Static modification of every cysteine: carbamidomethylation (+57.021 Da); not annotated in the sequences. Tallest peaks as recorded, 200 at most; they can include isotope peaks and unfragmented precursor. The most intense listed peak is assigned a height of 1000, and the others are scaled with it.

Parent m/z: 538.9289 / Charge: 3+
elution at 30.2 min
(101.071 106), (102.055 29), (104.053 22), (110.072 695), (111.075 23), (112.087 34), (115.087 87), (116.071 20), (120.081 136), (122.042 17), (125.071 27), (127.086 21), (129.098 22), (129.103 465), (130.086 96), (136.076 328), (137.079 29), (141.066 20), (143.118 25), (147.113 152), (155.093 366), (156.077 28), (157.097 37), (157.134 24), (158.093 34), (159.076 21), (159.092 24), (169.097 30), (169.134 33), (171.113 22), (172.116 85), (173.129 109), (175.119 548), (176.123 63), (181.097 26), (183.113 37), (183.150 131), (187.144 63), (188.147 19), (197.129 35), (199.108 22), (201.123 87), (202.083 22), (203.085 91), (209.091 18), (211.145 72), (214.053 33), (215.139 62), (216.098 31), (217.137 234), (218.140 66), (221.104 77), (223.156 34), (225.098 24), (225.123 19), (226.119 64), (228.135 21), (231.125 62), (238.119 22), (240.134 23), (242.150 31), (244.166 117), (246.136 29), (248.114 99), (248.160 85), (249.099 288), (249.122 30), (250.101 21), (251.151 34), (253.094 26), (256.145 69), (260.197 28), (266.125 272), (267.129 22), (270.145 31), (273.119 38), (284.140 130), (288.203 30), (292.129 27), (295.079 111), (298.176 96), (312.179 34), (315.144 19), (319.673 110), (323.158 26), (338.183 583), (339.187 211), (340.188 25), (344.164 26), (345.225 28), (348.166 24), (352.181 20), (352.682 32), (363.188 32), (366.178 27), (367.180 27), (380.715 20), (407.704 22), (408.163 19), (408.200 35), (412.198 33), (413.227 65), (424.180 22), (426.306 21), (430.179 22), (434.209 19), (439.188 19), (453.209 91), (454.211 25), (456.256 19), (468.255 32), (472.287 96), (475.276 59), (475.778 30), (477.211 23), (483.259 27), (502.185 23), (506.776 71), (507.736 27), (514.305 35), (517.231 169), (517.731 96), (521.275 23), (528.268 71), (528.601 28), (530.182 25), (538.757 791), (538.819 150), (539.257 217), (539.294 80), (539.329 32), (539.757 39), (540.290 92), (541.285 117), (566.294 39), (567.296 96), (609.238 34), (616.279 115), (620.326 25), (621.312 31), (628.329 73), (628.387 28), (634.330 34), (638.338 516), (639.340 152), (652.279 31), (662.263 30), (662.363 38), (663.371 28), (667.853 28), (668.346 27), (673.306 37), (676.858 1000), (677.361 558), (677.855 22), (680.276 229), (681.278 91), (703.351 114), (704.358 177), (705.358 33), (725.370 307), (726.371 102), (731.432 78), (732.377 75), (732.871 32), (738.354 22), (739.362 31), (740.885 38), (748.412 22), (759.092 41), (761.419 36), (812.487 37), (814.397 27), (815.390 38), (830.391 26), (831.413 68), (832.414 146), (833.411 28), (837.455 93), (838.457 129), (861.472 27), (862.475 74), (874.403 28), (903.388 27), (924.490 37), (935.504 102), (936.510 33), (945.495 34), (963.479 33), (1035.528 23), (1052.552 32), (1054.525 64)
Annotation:
- imm. Q, 101.071
- imm. M, 104.053
- imm. H, 110.072
- imm. H M+1, 111.075
- imm. R-NH3, 112.087
- y(1)-NH3, 158.093
- y(1), 175.119
- y(1) M+1, 176.123
- internal SGG, 202.083
- internal GAP, 226.119
- internal SGGA, 273.119
- b(2), 295.079
- internal PLS, 298.176
- y(2), 312.179
- y(5)++, 319.673
- b(3)-CH4SO, 344.164
- y(6)++, 363.188
- b(3), 408.163
- y(3), 413.227
- y(8)++, 468.255
- y(4), 541.285
- b(6), 609.238
- b(7)-CH4SO, 616.279
- y(5)-H2O, 620.326
- y(5)-NH3, 621.312
- y(5), 638.338
- y(5) M+1, 639.340
- a(7), 652.279
- b(7)-H2O, 662.263
- b(7), 680.276
- b(7) M+1, 681.278
- y(6), 725.370
- y(6) M+1, 726.371
- y(7), 838.457
- y(8), 935.504
- y(8) M+1, 936.510
Interpretation: M[Oxidation]M[Oxidation]LSGGAPLSPQTHR (almost certain)
Mods: oxidation on M1 and oxidation on M2
Calculated mass: 1613.7654 Da
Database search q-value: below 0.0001
Species: Homo sapiens

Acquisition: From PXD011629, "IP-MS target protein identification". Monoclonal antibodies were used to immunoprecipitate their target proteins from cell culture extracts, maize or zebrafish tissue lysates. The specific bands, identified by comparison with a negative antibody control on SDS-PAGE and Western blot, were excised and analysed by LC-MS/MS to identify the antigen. Digestion: trypsin. The fragmentation method was HCD.